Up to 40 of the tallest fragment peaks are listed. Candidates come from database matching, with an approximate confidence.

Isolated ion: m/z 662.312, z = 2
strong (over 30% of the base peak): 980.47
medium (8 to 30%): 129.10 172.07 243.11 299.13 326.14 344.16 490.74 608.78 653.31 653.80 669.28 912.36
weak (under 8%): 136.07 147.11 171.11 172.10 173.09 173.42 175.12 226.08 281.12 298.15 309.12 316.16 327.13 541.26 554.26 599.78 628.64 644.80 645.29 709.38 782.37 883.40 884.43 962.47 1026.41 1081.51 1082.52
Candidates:
  GNATPTLDEYSR (confidence 0.99)
Modified residues: none; Calculated monoisotopic mass: 1322.6103 Da; Bond coverage: 8 of 11; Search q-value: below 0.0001; From protein: ATPase, AAA family (CLOSTASPAR_03184, C0D1P5); Residues: 163-174; Organism: [Clostridium] asparagiforme; Residues the ladder does not order: G1-N2, E9-S11
Fragment ions:
175.12  y(1)
554.26  y(4)
669.28  y(5)
782.37  y(6)
883.40  y(7)
980.47  y(8)
490.74  y(8)++
1081.51  y(9)
541.26  y(9)++
172.07  b(2)
243.11  b(3)
344.16  b(4)
962.47  y(8)-H2O
226.08  b(3)-NH3
326.14  b(4)-H2O
327.13  b(4)-NH3
316.16  a(4)
653.31  precursor-H2O++
653.80  precursor-NH3++
173.09  int(AT)
136.07  imm(Y)

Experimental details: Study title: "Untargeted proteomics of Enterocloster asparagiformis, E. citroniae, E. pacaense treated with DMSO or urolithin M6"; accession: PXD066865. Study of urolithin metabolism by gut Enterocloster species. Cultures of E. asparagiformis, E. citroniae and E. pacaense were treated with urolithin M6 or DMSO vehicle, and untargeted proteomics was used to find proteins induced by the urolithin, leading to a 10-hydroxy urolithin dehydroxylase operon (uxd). The sample: material: cell lysate; treatment: vehicle (DMSO); time: 4 h. Digestion was done with trypsin. Spectra from Orbitrap Fusion.